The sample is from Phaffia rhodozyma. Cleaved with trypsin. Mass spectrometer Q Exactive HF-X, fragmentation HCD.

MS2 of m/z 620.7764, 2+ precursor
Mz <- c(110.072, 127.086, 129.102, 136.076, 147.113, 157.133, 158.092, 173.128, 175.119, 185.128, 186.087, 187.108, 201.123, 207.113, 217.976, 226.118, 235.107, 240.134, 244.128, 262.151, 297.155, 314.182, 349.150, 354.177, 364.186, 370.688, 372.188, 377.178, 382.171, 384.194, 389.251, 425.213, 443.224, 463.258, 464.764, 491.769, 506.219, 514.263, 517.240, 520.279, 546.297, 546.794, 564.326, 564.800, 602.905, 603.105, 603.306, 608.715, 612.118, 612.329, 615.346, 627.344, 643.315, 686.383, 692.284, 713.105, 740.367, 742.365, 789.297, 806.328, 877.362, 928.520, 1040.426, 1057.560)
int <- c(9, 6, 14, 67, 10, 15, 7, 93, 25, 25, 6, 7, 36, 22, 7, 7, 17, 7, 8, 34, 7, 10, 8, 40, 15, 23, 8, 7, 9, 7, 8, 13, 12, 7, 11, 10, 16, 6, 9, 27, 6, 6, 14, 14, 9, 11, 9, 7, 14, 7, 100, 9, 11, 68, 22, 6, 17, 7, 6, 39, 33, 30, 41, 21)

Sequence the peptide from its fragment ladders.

Taking the precursor at m/z 620.7764 with its charge of 2+, we get a neutral mass of 1239.538 Da.

Reading from the C-terminal end, the y series starts at water plus a proton (19.018):
y1 175.119: +156.101 = R
y2 262.151: +87.032 = S
y3 377.178: +115.027 = D
y4 506.219: +129.041 = E
y 692.284: +186.065 = possibly W, or A + D, or E + G
y 806.328: +114.044 = N
y 877.362: +71.034 = A
y 1040.426: +163.064 = Y
From the last y ion up to MH+: 200.12 = possibly L/I + S, or T + V

With a proton (1.007) as the starting point, the b ladder from the N-terminus reads:
b2 201.123: +200.116 = possibly L/I + S, or T + V
b3 364.186: +163.063 = Y

Putting the steps together: [200.116]YAN[186.065]EDSR. This is not a full sequence.

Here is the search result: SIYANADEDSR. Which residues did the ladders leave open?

- SI: calculated 200.116, observed 200.116
- AD: calculated 186.064, observed 186.065
Peptide mass: 1239.537 Da (calculated).

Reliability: almost certain
Matched peaks:
| m/z | ion |
|---|---|
| 175.119 | y1 |
| 262.151 | y2 |
| 377.178 | y3 |
| 506.219 | y4 |
| 692.284 | y6 |
| 806.328 | y7 |
| 877.362 | y8 |
| 1040.426 | y9 |
| 201.123 | b2 |
| 364.186 | b3 |
| 158.092 | y1-NH3 |
| 789.297 | y7-NH3 |
| 173.128 | a2 |
| 349.150 | int YAN |
| 136.076 | Imm-Y |